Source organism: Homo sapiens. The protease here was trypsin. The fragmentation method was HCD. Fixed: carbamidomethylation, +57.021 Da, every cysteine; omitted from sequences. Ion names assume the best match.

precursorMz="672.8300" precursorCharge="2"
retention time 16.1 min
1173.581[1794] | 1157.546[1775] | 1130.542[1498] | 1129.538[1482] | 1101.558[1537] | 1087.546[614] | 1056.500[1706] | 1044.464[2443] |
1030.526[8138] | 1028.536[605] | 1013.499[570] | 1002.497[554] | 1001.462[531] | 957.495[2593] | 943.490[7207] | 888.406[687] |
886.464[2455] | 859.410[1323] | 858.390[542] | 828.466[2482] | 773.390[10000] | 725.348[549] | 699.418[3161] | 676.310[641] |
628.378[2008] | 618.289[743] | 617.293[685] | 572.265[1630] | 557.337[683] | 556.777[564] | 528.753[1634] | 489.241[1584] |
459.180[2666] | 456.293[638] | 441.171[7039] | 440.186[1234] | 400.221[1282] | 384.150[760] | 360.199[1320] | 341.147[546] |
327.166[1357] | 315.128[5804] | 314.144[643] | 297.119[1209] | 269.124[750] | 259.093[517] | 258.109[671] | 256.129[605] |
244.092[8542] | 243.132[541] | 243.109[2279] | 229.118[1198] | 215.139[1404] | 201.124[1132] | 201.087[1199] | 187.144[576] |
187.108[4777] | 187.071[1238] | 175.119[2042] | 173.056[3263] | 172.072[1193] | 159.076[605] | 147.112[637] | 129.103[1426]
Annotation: y1 +R (175.12) | y3 +NA (360.20) | y4 +E (489.24) | y5 +Q (617.29) | y7 +VG (773.39) | y8 +L (886.46) | y9 +G (943.49) | y10 +S (1030.53) | y11 +A (1101.56) | b1 +[Carbamyl]-Q[Deamidated] (173.06) | b2 +A (244.09) | b3 +A (315.13) | b5 +SG (459.18) | b6 +L (572.27) | y10-NH3 (1013.50) | b3-H2O (297.12) | b4-H2O (384.15) | b5-H2O (441.17) | internal AS (159.08) | internal QE (258.11)
Call: [Carbamyl]-Q[Deamidated]AASGLVGQENAR, 99%
Molecular formula: C53H89N19O22; Precursor mass error: +1.9 ppm; Share of listed intensity explained: 55%; Measured neutral mass: 1343.645 Da; Stretches of unproven order: V7-G8, N11-A12